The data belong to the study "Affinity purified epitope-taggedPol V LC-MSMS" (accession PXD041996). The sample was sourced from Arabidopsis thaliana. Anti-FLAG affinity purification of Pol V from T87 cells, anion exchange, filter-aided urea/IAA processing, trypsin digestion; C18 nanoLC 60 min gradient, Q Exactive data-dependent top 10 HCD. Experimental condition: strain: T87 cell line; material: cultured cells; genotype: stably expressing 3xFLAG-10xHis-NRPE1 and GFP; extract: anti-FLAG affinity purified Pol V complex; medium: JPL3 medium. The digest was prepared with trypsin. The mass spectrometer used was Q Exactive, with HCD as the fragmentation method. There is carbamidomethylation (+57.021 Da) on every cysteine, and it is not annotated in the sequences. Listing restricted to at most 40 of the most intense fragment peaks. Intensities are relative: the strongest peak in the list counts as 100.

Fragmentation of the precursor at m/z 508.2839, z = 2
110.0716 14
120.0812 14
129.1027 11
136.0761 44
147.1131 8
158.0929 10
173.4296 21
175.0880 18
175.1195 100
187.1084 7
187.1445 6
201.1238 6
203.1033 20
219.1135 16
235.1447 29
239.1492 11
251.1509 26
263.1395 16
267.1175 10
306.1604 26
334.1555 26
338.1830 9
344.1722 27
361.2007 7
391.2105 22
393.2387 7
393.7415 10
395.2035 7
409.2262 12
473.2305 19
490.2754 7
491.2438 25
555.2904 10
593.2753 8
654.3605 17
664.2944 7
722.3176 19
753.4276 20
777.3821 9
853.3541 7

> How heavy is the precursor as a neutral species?
Using (m/z − 1.00728) × 2, the mass is 1014.553 Da.

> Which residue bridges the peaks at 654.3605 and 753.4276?
Difference 99.0671, in line with valine (V) (residue mass 99.0684).

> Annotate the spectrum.
147.1131 → y1
555.2904 → y5
654.3605 → y6
753.4276 → y7
263.1395 → b2
129.1027 → y1-H2O
235.1447 → a2
110.0716 → immonium H
136.0761 → immonium Y

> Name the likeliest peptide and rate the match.
VYVVGDHVK
Confidence in the match: confident, 98%

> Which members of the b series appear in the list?
b2.

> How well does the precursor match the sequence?
Using the theoretical m/z of 508.2822, one obtains an error of +3.4 ppm.